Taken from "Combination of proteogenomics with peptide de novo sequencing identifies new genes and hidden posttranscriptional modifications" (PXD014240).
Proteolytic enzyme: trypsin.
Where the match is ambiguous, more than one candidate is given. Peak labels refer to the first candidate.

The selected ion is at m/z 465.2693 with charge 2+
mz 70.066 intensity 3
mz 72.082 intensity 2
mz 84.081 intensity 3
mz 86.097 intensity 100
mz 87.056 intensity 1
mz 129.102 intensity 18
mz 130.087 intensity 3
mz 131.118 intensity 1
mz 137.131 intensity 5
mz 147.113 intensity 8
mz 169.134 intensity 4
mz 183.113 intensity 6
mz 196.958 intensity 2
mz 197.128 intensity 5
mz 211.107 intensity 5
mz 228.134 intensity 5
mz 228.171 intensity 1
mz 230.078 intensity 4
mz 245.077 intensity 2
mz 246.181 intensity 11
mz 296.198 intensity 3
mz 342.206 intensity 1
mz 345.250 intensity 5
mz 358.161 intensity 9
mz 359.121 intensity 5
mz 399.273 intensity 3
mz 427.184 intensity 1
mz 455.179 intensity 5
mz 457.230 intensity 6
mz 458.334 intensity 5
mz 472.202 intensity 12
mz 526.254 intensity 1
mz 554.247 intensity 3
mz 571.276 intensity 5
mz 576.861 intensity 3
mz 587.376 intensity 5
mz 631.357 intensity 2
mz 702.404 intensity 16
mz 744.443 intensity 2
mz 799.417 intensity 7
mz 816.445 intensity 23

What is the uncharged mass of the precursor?
It is 928.524 Da, since (m/z − 1.00728) × 2 gives that value.

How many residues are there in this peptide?
It contains 8 residues.

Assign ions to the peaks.
immonium V at 72.082, immonium K-17 at 84.081, immonium L/I at 86.097, immonium N at 87.056, y1-18 at 129.102, y1-17 at 130.087, y1 at 147.113, b2-17 at 211.107, b2 at 228.134, y2-18 at 228.171, internal-ND at 230.078, internal-DE at 245.077, y2 at 246.181, y3 at 345.250, internal-DEL at 358.161, internal-NDE at 359.121, b4-17 at 455.179, internal-DELV at 457.230, y4 at 458.334, b4 at 472.202, y5 at 587.376, y6 at 702.404, y7-17 at 799.417, y7 at 816.445

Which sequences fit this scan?
1) INDELVVK, 0.99

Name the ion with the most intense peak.
You are looking at immonium L/I at m/z 86.097, which corresponds to the immonium ion of leucine or isoleucine.